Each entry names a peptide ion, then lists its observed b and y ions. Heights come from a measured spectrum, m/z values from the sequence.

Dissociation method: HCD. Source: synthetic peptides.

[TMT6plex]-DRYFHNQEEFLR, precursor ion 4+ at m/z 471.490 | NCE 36
474.748 <100> = b5++
435.271 <56> = y3
564.314 <54> = y4
531.770 <51> = b6++
175.119 <42> = y1
354.849 <37> = b6+++
288.203 <31> = y2
693.357 <29> = y5
406.219 <26> = b4++
397.535 <13> = b7+++
595.799 <12> = b7++
251.153 <11> = b2++
316.835 <9> = b5+++
332.684 <7> = b3++
345.197 <7> = b1
660.320 <6> = b8++
811.430 <6> = b4
821.415 <5> = y6
724.841 <4> = b9++
440.549 <3> = b8+++
218.139 <2> = y3++

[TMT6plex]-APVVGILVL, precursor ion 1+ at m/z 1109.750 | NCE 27
879.586 <100> = b7
978.655 <94> = b8
766.502 <93> = b6
596.397 <66> = b4
653.418 <39> = b5
301.207 <36> = b1
497.328 <31> = b3
809.549 <30> = y8
398.260 <3> = b2
231.170 <2> = y2
613.428 <2> = y6
344.254 <1> = y3

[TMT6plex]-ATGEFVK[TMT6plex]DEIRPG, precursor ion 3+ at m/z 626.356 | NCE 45
173.092 <100> = y2
442.277 <73> = y4
588.319 <64> = b4
571.320 <57> = y5
301.207 <50> = b1
735.387 <35> = b5
653.874 <34> = b8++
459.276 <21> = b3
329.193 <19> = y3
402.255 <19> = b2
718.395 <14> = b9++
834.456 <13> = b6
686.347 <9> = y6
645.374 <7> = y9++
596.361 <6> = b7++
774.937 <4> = b10++
788.930 <4> = y12++
738.406 <3> = y11++
1043.605 <3> = y7
522.306 <2> = y7++
571.840 <2> = y8++
709.896 <2> = y10++
1142.673 <2> = y8
1289.741 <2> = y9

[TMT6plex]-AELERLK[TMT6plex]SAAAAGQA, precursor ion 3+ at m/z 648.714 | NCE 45
764.467 <100> = b10++
430.250 <69> = b2
672.377 <59> = b4
728.948 <56> = b9++
301.207 <50> = b1
799.985 <50> = b11++
543.334 <49> = b3
835.504 <29> = b12++
693.429 <23> = b8++
941.562 <21> = b6
414.742 <20> = b5++
757.946 <20> = y13++
636.883 <17> = y11++
864.014 <14> = b13++
275.135 <13> = y3
218.114 <11> = y2

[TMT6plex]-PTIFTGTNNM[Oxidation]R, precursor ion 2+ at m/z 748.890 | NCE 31
541.355 <100> = b3
688.423 <80> = b4
428.271 <78> = b2
175.119 <74> = y1
789.471 <52> = b5
956.425 <31> = y8
846.492 <22> = b6
1061.583 <22> = b8
809.357 <19> = y7
947.540 <19> = b7
1175.626 <17> = b9
1069.510 <11> = y9

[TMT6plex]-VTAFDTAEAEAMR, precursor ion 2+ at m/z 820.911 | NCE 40
175.119 <100> = y1
329.239 <84> = b1
377.197 <67> = y3
878.404 <66> = y8
577.276 <55> = y5
430.286 <49> = b2
763.419 <49> = b5
501.323 <44> = b3
648.392 <20> = b4
864.466 <18> = b6
935.504 <15> = b7
1312.584 <15> = y12
306.159 <13> = y2
1064.546 <13> = b8
506.239 <11> = y4
777.356 <11> = y7
993.431 <9> = y9
1211.536 <9> = y11
1140.499 <8> = y10
706.319 <6> = y6
1135.583 <5> = b9
1264.626 <3> = b10
1466.703 <3> = b12
1335.663 <1> = b11

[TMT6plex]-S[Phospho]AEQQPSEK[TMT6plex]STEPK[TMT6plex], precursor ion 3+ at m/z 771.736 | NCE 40
473.328 <100> = y2
730.922 <45> = y9++
376.276 <16> = y1
574.358 <15> = y6++
790.451 <15> = y5
397.169 <11> = b1
703.419 <8> = y4
597.248 <7> = b3
602.371 <7> = y3
725.307 <6> = b4
1460.836 <5> = y9
638.879 <4> = y7++
794.951 <4> = y10++
853.365 <4> = b5
682.395 <3> = y8++
858.980 <3> = y11++
923.502 <3> = y12++
959.020 <3> = y13++
468.206 <2> = b2
1147.709 <2> = y6
1363.783 <2> = y8

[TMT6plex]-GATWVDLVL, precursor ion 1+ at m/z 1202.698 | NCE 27
859.451 <100> = b6
1071.604 <76> = b8
972.535 <73> = b7
744.424 <44> = b5
645.356 <36> = b4
459.276 <19> = b3
358.229 <10> = b2
287.192 <3> = b1
845.477 <1> = y7

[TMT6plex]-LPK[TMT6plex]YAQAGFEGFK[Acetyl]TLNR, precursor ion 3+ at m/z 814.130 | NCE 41
343.254 <100> = b1
175.119 <53> = y1
580.366 <37> = b6++
877.489 <37> = y7
1049.568 <27> = y16++
516.336 <25> = b5++
644.395 <25> = b8++
480.818 <23> = b4++
1281.659 <21> = y11
1210.621 <20> = y10
782.450 <18> = b10++
1006.532 <15> = y8
399.286 <14> = b3++
503.294 <14> = y4
615.884 <14> = b7++
810.961 <14> = b11++
673.399 <11> = y5
717.929 <11> = b9++
289.162 <9> = y2
1480.754 <9> = y13
402.246 <8> = y3
1409.717 <7> = y12
1643.818 <7> = y14
820.468 <6> = y6
960.628 <6> = b4

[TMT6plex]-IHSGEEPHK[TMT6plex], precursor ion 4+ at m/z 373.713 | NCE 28
376.276 <100> = y1
305.697 <69> = y3++
257.171 <63> = y2++
343.254 <51> = b1
513.335 <31> = y2
377.208 <28> = b5++
240.660 <27> = b2++
441.730 <19> = b6++
480.313 <19> = b2
610.387 <19> = y3
284.176 <17> = b3++
506.767 <17> = y7++
312.687 <13> = b4++
463.251 <11> = y6++
753.409 <5> = b5
204.134 <4> = y3+++
567.345 <4> = b3
338.180 <3> = y7+++
370.219 <3> = y4++
372.859 <3> = b8+++
383.867 <3> = y8+++
490.256 <3> = b7++
624.367 <3> = b4
882.452 <2> = b6
739.430 <1> = y4

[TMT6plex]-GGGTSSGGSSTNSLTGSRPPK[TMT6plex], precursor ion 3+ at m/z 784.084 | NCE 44
376.276 <100> = y1
570.381 <94> = y3
473.328 <74> = y2
790.389 <31> = b8
502.282 <29> = b4
589.314 <28> = b5
877.421 <24> = b9
676.346 <23> = b6
287.192 <21> = b1
733.368 <20> = b7
971.584 <16> = y7
344.213 <15> = b2
401.235 <14> = b3
964.453 <11> = b10
285.694 <9> = y3++
870.536 <8> = y6
1179.544 <8> = b12
586.353 <6> = y9++
726.482 <6> = y4
1084.668 <6> = y8
1171.700 <6> = y9

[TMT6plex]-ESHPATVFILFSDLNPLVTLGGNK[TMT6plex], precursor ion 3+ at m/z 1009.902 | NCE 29
1127.699 <100> = y9
837.440 <90> = b13++
549.793 <85> = b8++
606.335 <85> = b9++
818.493 <85> = y6
604.362 <75> = y4
662.877 <60> = b10++
951.004 <60> = b15++
951.510 <60> = b7
1241.741 <40> = y10
917.562 <35> = y7
376.276 <30> = y1
717.446 <30> = y5
583.304 <25> = b3
893.982 <25> = b14++
1211.662 <25> = b9
1324.746 <25> = b10
476.258 <20> = b7++
547.340 <20> = y3
564.353 <20> = y9++
999.530 <20> = b16++
736.411 <15> = b11++
1056.072 <15> = b17++
1212.672 <15> = b20++
1556.885 <15> = y13
1901.001 <15> = b15
426.724 <10> = b6++
1030.646 <10> = y8
1098.578 <10> = b8
1105.607 <10> = b18++
1291.731 <10> = y22++
1469.853 <10> = y12
1471.815 <10> = b11
490.319 <5> = y2
751.394 <5> = b5
779.927 <5> = b12++
1354.826 <5> = y11
1703.953 <5> = y14

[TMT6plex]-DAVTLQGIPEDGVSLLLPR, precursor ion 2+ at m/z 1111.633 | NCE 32
1195.668 <100> = y11
1027.599 <92> = b8
854.546 <91> = y8
914.514 <63> = b7
515.303 <62> = b3
857.493 <50> = b6
616.350 <47> = b4
416.234 <41> = b2
729.434 <38> = b5
1365.774 <28> = y13
345.197 <24> = b1
272.172 <19> = y2
1368.721 <15> = b11
1493.832 <15> = y14
969.573 <14> = y9
385.256 <12> = y3
1707.964 <11> = y16
598.338 <9> = y11++
1308.752 <9> = y12
698.456 <6> = y6
1878.069 <4> = y18
175.119 <3> = y1